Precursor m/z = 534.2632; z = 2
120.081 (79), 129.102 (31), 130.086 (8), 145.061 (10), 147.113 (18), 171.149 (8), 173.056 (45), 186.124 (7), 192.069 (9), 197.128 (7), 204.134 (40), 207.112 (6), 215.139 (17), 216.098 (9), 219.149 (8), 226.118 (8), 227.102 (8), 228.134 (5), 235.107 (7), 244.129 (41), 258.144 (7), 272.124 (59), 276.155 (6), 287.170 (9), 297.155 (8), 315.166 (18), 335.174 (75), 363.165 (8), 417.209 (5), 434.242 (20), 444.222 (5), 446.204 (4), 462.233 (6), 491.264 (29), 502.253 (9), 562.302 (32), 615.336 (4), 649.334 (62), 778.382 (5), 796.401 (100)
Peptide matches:
  DGVFSAGVMGK (99%)
Molecular formula: C46H74N12O15S | Calculated mass: 1066.5117 Da | Precursor error: +0.1 ppm | Intensity explained: 84% | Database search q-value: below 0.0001
Peak labels:
120.081 79 imm F
129.102 31 y1-H2O
130.086 8 y1-NH3
145.061 10 a2
147.113 18 y1
171.149 8 unknown
173.056 45 b2
186.124 7 y2-H2O
192.069 9 unknown
197.128 7 unknown
204.134 40 y2
207.112 6 internal-FS-CO
215.139 17 unknown
216.098 9 internal-SAG
219.149 8 unknown
226.118 8 unknown
227.102 8 unknown
228.134 5 internal-AGV
235.107 7 internal-FS
244.129 41 a3
258.144 7 unknown
272.124 59 b3
276.155 6 unknown
287.170 9 unknown
297.155 8 unknown
315.166 18 internal-SAGV
335.174 75 y3
363.165 8 internal-FSAG
417.209 5 unknown
434.242 20 y4
444.222 5 unknown
446.204 4 unknown
462.233 6 unknown
491.264 29 y5
502.253 9 unknown
562.302 32 y6
615.336 4 unknown
649.334 62 y7
778.382 5 unknown
796.401 100 y8

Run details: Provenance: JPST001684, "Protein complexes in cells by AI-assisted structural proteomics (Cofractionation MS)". Species: Bacillus subtilis subsp. subtilis str. 168. The sample: strain: 168. Proteolysis was carried out with trypsin. The instrument used was Q Exactive.